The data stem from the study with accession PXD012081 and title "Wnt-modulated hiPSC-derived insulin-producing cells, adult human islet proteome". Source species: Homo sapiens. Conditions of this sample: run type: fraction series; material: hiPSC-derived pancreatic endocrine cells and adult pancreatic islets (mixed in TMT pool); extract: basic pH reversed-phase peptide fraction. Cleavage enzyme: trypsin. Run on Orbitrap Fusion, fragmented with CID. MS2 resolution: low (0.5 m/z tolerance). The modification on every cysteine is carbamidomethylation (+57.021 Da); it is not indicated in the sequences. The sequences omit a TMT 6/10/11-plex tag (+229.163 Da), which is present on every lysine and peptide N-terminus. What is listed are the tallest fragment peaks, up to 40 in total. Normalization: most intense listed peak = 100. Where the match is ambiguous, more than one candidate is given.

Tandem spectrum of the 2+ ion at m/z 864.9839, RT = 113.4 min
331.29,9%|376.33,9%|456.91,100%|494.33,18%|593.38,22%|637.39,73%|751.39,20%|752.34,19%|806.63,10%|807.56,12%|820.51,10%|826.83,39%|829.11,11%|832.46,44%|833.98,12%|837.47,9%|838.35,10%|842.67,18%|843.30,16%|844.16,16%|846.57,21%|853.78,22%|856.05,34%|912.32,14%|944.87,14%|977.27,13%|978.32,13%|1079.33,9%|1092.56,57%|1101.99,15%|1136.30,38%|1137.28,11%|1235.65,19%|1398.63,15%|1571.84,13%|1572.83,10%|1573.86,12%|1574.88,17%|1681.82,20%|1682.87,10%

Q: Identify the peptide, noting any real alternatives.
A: TYVGTLLDCTK
Estimated confidence: 0.99

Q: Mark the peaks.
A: 331.29 b1, 376.33 y1, 494.33 b2, 593.38 b3, 637.39 y3, 751.39 b5, 846.57 b6-H2O, 856.05 prec-H2O 2+, 1079.33 y7, 1092.56 b8, 1136.30 y8, 1137.28 y8 13C, 1235.65 y9, 1398.63 y10

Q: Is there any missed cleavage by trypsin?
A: None were missed.